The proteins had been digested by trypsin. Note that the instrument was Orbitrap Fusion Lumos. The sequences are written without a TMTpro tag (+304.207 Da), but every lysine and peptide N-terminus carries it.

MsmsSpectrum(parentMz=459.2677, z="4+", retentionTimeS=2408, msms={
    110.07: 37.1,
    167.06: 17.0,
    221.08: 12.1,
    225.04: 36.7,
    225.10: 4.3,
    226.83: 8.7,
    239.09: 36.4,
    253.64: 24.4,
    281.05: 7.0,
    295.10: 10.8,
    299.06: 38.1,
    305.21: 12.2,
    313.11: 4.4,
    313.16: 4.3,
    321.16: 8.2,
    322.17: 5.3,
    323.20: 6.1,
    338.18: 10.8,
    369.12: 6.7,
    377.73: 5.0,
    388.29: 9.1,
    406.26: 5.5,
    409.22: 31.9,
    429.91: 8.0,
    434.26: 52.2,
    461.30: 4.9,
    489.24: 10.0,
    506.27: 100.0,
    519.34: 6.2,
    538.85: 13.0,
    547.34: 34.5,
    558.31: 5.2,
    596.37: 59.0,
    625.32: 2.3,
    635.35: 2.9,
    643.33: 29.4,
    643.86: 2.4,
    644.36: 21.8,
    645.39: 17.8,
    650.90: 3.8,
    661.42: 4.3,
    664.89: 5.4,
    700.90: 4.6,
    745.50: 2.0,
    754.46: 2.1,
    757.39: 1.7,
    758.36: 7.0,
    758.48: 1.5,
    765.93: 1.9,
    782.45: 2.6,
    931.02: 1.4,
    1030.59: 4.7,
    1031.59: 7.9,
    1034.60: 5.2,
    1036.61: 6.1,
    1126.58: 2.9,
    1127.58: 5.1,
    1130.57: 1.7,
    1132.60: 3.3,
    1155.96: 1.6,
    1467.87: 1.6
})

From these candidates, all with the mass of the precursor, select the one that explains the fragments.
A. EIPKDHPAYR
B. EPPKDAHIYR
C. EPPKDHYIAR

A fits best. b and y ions matched: 15 for A, 3 for B and 2 for C.

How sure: very strong
Fragment assignments: H immonium 110.07, y(4)++ 253.64, cleaved tag 305.21, y(2)-NH3+ 321.16, y(5)++ 322.17, y(2)+ 338.18, a(1)+ 406.26, y(3)+ 409.22, y(8)+++ 429.91, b(1)+ 434.26, y(4)-NH3+ 489.24, y(4)+ 506.27, a(2)+ 519.34, b(4)++ 538.85, b(2)+ 547.34, b(5)++ 596.37, y(8)-H2O++ 635.35, y(5)+ 643.33, y(8)++ 644.36, int(PKD) 645.39, b(6)++ 664.89, y(9)++ 700.90, y(6)+ 758.36, int(IPKD) 758.48, int(PKDH) 782.45